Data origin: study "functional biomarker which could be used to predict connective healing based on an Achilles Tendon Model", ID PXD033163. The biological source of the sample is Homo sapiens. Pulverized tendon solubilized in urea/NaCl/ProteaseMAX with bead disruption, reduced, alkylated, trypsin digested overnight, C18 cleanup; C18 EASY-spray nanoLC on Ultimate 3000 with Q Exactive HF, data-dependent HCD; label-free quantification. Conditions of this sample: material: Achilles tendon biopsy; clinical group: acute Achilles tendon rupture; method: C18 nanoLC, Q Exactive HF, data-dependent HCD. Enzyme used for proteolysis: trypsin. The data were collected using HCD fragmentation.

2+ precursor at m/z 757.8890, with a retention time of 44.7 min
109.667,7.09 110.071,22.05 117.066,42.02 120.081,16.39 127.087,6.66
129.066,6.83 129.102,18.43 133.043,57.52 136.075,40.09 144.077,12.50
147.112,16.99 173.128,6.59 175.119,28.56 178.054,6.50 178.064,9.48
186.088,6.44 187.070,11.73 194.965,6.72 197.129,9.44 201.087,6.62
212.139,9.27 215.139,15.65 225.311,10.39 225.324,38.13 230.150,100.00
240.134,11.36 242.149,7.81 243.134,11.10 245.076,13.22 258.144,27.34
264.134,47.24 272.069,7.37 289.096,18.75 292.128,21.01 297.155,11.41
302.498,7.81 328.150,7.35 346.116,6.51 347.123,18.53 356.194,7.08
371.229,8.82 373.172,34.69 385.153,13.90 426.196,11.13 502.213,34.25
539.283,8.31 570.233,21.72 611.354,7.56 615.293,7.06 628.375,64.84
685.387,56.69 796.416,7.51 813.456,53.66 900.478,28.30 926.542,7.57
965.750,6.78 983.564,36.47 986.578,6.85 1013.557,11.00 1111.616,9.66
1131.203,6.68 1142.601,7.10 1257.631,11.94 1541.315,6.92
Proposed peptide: [Carbamidomethyl]-SLDEISQPAQELK
Chance of being right: 0.70
Could also be: none in contention
Observed mass: 1513.763 Da
Peak annotations: y1 (147.11) | y6 (685.39) | y8 (900.48) | y9 (1013.56) | y10 (1142.60) | y11 (1257.63) | b2 (258.14) | b3 (373.17) | b4 (502.21) | b5 (615.29) | y1-H2O (129.10) | y3-H2O (371.23) | y7-NH3 (796.42) | b2-H2O (240.13) | a1 (117.07) | a2 (230.15) | int. QPA (297.16) | int. PAQE (426.20) | int. PAQEL (539.28)